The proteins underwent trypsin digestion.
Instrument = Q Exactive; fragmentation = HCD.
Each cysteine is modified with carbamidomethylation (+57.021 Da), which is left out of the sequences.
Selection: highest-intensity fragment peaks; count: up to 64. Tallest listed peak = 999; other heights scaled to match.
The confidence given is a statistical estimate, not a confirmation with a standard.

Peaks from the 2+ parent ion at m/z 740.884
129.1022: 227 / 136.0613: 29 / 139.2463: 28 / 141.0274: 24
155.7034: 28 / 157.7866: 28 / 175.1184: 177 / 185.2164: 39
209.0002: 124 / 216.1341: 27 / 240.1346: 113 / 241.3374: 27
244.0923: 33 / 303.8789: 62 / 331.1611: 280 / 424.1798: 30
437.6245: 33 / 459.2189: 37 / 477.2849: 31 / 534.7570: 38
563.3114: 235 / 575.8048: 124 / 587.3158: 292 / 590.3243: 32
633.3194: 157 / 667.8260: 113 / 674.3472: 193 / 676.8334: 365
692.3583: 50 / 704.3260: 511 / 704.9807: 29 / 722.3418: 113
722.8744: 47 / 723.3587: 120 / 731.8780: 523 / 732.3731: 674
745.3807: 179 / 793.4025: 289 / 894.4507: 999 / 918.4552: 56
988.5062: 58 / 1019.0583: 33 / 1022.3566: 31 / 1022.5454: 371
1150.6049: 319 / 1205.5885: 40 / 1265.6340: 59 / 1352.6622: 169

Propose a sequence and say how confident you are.
KSDQKTTESTVTR
Probability correct: 99%

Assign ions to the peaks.
894.4507 = y8, 732.3731 = parent-17(2+), 731.8780 = parent-18(2+), 1022.5454 = y9, 676.8334 = y12(2+), 1150.6049 = y10, 587.3158 = b5, 793.4025 = y7, 331.1611 = b3, 563.3114 = y5, 674.3472 = y6-18, 175.1184 = y1, 1352.6622 = y12, 633.3194 = y11(2+), 575.8048 = y10(2+), 667.8260 = y12-18(2+), 1265.6340 = y11, 918.4552 = b8, 692.3583 = y6, 1205.5885 = b11, 459.2189 = b4, 244.0923 = internal DQ, 216.1341 = b2